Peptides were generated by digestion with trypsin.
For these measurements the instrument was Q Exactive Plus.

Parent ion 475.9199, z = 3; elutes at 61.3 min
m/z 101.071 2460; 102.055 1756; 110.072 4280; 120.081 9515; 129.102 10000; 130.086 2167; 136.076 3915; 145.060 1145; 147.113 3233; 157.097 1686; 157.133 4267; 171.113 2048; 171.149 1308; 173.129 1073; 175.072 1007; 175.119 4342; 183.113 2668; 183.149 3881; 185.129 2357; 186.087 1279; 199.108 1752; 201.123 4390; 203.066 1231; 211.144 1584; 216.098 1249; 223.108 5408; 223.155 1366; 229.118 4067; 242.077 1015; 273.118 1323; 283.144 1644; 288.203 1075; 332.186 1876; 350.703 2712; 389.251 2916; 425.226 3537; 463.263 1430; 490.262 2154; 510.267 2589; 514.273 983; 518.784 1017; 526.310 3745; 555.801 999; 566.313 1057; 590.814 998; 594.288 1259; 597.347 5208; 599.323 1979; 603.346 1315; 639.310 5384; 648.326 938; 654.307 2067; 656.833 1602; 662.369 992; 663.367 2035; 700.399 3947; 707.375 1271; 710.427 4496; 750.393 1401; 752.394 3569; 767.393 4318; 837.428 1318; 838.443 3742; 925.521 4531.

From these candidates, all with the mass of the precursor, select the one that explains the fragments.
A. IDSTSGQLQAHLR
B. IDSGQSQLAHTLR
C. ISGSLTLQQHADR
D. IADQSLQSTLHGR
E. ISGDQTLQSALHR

IDSGQSQLAHTLR, listed as B. Ion matches (b and y): 6 for A, 12 for B, 3 for C, 3 for D and 5 for E.

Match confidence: 0.99
Annotated peaks:
immonium Q: 101.071
immonium H: 110.072
y1: 175.119
a2: 201.123
b2: 229.118
SGQ internal: 273.118
y2: 288.203
y3: 389.251
y8^2: 463.263
y9-NH3^2: 518.784
y4: 526.310
y10^2: 555.801
y5: 597.347
y11^2: 599.323
y12-NH3^2: 648.326
y12^2: 656.833
y6: 710.427
y8: 925.521